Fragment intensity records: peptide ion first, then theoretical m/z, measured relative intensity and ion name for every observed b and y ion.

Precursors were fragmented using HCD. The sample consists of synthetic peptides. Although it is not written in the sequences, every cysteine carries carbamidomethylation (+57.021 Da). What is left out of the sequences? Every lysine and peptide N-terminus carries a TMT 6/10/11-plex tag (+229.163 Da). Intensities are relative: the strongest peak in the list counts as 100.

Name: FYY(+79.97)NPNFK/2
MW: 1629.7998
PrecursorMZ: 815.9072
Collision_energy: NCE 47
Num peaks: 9
376.28 35 y1
377.24 100 b1
523.34 21 y2
540.30 42 b2
637.39 6 y3
734.44 18 y4
783.33 9 b3
848.48 2 y5
897.37 9 b4

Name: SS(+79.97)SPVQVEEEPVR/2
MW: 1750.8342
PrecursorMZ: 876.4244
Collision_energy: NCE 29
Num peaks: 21
175.12 44 y1
317.20 44 b1
371.24 100 y3
484.20 32 b2
500.28 63 y4
571.23 11 b3
629.33 38 y5
758.37 21 y6
767.35 10 b5
857.44 18 y7
895.41 14 b6
985.49 12 y8
994.48 10 b7
1084.56 5 y9
1123.52 8 b8
1181.62 60 y10
1252.57 8 b9
1268.65 61 y11
1381.61 12 b10
1435.65 3 y12
1577.73 3 b12

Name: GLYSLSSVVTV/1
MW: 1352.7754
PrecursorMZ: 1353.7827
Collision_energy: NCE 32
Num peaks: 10
287.19 11 b1
400.28 32 b2
563.34 48 b3
650.37 71 b4
763.46 55 b5
850.49 67 b6
937.52 100 b7
1036.59 87 b8
1135.66 71 b9
1236.70 21 b10

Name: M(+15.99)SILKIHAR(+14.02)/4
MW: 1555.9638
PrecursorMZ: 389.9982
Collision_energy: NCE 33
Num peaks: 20
189.13 37 y1
199.12 32 y3^2
255.66 9 y4^2
260.17 45 y2
289.86 4 y5^3
327.56 10 y6^3
365.25 6 y7^3
377.21 23 b1
394.26 5 y8^3
397.23 74 y3
434.29 100 y5^2
464.24 46 b2
490.83 89 y6^2
510.31 31 y4
524.34 35 b5^2
547.37 4 y7^2
577.32 18 b3
580.88 6 b6^2
590.89 6 y8^2
690.41 1 b4

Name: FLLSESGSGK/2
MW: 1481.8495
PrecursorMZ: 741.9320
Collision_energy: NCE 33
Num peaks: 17
376.28 56 y1
377.24 74 b1
433.30 10 y2
490.32 87 b2
520.33 10 y3
577.35 33 y4
603.41 79 b3
664.38 62 y5
690.44 33 b4
793.43 33 y6
819.48 38 b5
880.46 100 y7
906.51 26 b6
963.53 8 b7
993.54 77 y8
1106.63 54 y9
1107.59 8 b9

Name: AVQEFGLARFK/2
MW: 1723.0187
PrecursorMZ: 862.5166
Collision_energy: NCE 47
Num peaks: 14
301.21 100 b1
376.28 23 y1
400.28 39 b2
523.34 21 y2
528.33 27 b3
657.38 23 b4
679.45 4 y3
750.48 2 y4
804.45 8 b5
861.47 16 b6
920.59 3 y6
974.55 4 b7
1045.59 3 b8
1067.66 5 y7

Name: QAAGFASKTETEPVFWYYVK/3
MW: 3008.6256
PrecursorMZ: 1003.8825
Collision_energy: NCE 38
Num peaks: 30
120.08 8 Imm-F
358.23 55 b1
376.28 100 y1
429.27 37 b2
475.34 44 y2
500.30 23 b3
557.32 15 b4
610.36 18 b8^2
638.41 55 y3
660.89 11 b9^2
704.39 17 b5
725.41 32 b10^2
775.43 16 b6
775.93 21 b11^2
801.47 48 y4
840.45 75 b12^2
862.46 8 b7
888.98 22 b13^2
938.51 41 b14^2
987.55 25 y5
1012.05 28 b15^2
1074.59 2 y13^2
1105.09 7 b16^2
1134.62 14 y6
1186.62 3 b17^2
1233.69 3 y7
1326.71 4 y19^2
1330.74 18 y8
1459.78 3 y9
1679.90 3 b12

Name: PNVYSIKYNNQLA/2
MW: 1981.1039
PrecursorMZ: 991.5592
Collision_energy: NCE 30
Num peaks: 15
441.27 9 b2
540.33 24 b3
630.89 20 b7^2
703.40 17 b4
712.42 14 b8^2
769.44 27 b9^2
790.43 11 b5
826.46 45 b10^2
890.49 100 b11^2
903.51 13 b6
947.04 92 b12^2
1079.60 17 y7
1192.69 6 y8
1279.72 9 y9
1442.78 12 y10

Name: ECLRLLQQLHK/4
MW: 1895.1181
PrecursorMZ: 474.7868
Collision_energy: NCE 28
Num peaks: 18
257.17 53 y2^2
313.71 10 y3^2
359.21 4 b1
376.28 61 y1
377.74 2 y4^2
394.72 6 b4^2
441.77 2 y5^2
451.26 9 b5^2
459.97 1 y9^3
507.62 15 b10^3
507.80 25 b6^2
513.33 80 y2
519.24 7 b2
554.86 8 y7^2
571.83 55 b7^2
626.42 6 y3
635.86 100 b8^2
692.40 42 b9^2

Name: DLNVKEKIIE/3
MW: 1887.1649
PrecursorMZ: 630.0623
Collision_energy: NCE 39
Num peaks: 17
148.06 4 y1
261.14 8 y2
345.20 100 b1
458.28 28 b2
514.83 24 b5^2
572.32 46 b3
579.35 36 b6^2
609.40 17 y6^2
658.93 13 y7^2
671.39 27 b4
715.95 11 y8^2
731.49 25 y4
757.98 5 b7^2
772.49 33 y9^2
814.52 3 b8^2
860.53 14 y5
1157.69 4 b6

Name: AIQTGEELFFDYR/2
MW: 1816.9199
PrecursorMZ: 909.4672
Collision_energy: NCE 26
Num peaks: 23
175.12 5 y1
301.21 11 b1
338.18 100 y2
414.29 12 b2
453.21 2 y3
542.35 8 b3
600.28 2 y4
643.40 5 b4
700.42 1 b5
747.35 2 y5
829.46 5 b6
860.43 4 y6
958.50 8 b7
989.47 3 y7
1071.59 6 b8
1175.54 3 y9
1218.66 4 b9
1276.58 4 y10
1365.73 2 b10
1404.64 5 y11
1480.75 31 b11
1517.73 4 y12
1643.82 1 b12